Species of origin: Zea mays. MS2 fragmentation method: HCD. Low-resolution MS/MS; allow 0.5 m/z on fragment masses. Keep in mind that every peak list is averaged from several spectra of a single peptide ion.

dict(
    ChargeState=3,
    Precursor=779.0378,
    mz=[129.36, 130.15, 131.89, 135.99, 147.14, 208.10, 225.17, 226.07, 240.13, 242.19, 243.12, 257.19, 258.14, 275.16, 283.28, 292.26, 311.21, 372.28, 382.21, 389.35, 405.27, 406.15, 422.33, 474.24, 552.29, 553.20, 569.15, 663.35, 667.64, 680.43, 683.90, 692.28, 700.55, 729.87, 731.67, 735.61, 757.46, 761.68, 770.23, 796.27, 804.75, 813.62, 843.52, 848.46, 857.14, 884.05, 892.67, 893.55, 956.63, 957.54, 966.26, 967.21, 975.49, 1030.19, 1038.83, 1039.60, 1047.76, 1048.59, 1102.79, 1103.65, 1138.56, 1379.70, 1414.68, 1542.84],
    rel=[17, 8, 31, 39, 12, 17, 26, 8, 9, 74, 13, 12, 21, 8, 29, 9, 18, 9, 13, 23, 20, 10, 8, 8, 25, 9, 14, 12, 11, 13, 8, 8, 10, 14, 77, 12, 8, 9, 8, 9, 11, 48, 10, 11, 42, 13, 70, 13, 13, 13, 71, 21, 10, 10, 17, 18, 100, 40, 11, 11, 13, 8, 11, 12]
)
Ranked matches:
- LQYFASPEGRDDLYQYNQK - confident, 99%
Modifications: none | Molecular formula: C105H151N27O34 | Backbone bonds with an ion: 11 of 18 | Order not fixed by the main ion series: L1-Q2, F4-A5, P7-E8, G9-D12, Q15-Y16
Assigned peaks:
  135.99 immonium Y
  147.14 y1+
  225.17 b2-NH3+
  242.19 b2+
  257.19 y2-H2O+
  258.14 y2-NH3+
  275.16 y2+
  372.28 y3-NH3+
  389.35 y3+
  405.27 b3+
  422.33 y6++
  552.29 y4+ or b4+
  680.43 y5+
  692.28 b6-H2O+
  700.55 y11++
  813.62 y13++
  843.52 y6+
  857.14 y14++
  892.67 y15++ or b15++
  956.63 y7+
  966.26 y16++
  975.49 b9-H2O+
  1047.76 y17++
  1379.70 b12+